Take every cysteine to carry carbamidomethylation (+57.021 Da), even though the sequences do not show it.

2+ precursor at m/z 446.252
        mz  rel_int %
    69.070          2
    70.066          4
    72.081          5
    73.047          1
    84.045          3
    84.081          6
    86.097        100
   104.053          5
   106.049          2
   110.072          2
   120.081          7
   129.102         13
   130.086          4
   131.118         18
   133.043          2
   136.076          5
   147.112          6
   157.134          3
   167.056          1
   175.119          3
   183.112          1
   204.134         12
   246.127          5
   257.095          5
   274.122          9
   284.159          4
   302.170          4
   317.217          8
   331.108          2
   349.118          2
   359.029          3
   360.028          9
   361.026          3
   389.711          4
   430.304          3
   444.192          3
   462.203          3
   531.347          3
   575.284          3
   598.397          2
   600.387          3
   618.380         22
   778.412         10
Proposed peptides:
#1 ICSTLLGK, probability 0.99
Explained intensity: 72% | Bond coverage: 7 of 7 | Protein's organism: Nasonia vitripennis | Measured neutral mass: 890.489 Da | Residues whose order the peaks leave open: none
Fragment assignments: [(84.081, "imm K-NH3"), (86.097, "imm L/I"), (129.102, "y1-H2O+"), (130.086, "y1-NH3+"), (133.043, "imm C(cam)"), (147.112, "y1+"), (204.134, "y2+"), (246.127, "a2+"), (274.122, "b2+"), (284.159, "int(STL-H2O)"), (302.170, "int(STL)"), (317.217, "y3+"), (331.108, "int(CST-H2O)"), (349.118, "int(CST)"), (389.711, "y7++"), (430.304, "y4+"), (444.192, "b4-H2O+"), (462.203, "b4+"), (531.347, "y5+"), (575.284, "b5+"), (618.380, "y6+"), (778.412, "y7+")]

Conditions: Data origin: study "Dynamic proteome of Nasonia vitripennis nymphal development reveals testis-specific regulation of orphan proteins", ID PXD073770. This sample is of Nasonia vitripennis origin. The peptides result from digestion with trypsin. The instrument in this experiment was Q Exactive HF.